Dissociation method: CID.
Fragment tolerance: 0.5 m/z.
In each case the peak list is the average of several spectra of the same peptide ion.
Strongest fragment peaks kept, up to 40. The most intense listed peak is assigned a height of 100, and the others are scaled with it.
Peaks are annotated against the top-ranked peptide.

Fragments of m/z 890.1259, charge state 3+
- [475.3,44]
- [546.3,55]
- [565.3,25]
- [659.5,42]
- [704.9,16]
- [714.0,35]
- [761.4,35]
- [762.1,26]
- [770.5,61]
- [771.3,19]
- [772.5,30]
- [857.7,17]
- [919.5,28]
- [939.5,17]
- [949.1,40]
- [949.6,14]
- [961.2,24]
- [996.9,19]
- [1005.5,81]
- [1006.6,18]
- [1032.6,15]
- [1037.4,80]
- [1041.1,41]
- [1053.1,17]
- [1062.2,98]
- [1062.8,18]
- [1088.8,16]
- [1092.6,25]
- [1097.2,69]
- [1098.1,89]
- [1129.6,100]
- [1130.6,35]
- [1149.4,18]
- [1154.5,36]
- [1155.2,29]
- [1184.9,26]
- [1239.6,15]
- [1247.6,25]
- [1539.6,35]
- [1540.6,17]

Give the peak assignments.
475.3 (y3 +NWR) | 546.3 (y4 +A) | 659.5 (y5 +L) | 772.5 (y6 +I) | 919.5 (y7 +F) | 1032.6 (y8 +L) | 1129.6 (y9 +P) | 1092.6 (y18++) | 1149.4 (y19++ +I) | 1184.9 (y20++ +A) | 714.0 (b13++) | 1539.6 (b14 +L) | 770.5 (b14++) | 949.1 (b17++ +PLF) | 1005.5 (b18++ +I) | 1062.2 (b19++ +L) | 1154.5 (b21++ +AN) | 1247.6 (b22++ +W) | 704.9 (b13-H2O++) | 761.4 (b14-H2O++) | 1053.1 (b19-H2O++) | 1088.8 (b20-H2O++) | 565.3 (y9++ or y14+++) | 996.9 (b18-H2O++ or b18-NH3++) | 1239.6 (y21-H2O++ or b22-NH3++) | 1130.6 (y9 isotope) | 1540.6 (b14 isotope)

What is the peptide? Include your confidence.
TAQAINDFNHGEQLPLFILANWR
Chance of being right: 99%

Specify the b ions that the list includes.
b13, b14, b17, b18, b19, b21 and b22.

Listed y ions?
y3, y4, y5, y6, y7, y8, y9, y18, y19 and y20.